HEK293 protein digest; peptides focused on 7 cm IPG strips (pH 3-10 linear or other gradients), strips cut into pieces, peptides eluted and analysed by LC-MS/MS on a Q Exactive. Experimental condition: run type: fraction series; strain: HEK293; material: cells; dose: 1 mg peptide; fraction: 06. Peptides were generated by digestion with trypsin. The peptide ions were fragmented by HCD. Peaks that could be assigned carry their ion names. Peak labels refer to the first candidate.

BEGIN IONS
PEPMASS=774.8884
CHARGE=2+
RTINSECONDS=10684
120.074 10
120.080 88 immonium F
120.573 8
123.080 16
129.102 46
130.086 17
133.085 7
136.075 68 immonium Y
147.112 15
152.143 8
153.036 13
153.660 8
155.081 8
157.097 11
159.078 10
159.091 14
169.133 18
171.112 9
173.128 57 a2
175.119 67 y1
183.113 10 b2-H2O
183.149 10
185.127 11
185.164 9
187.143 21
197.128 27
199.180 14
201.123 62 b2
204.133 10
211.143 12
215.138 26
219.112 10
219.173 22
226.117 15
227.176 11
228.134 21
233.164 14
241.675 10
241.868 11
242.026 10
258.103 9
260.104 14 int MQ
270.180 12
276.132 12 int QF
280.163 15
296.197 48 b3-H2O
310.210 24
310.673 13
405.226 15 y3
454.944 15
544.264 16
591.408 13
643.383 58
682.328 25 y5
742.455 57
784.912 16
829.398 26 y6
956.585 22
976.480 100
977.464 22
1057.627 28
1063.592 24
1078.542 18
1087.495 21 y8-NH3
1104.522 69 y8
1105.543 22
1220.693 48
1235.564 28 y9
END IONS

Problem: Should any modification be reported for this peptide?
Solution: No reportable modification.

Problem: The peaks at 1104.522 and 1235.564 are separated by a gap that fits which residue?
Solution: Gap of 131.042 observed, consistent with residue mass 131.040 for methionine (M).

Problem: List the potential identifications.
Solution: ISIMQFFNYVMR (0.99)

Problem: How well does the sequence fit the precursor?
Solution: By calculation the m/z is 774.8887, which means an error of -0.4 ppm.

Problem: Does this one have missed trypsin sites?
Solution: Zero missed sites.

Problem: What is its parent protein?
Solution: Serine/threonine-protein phosphatase 2A regulatory subunit B'' subunit gamma (PPP2R3C, Q969Q6), residues 155 to 166.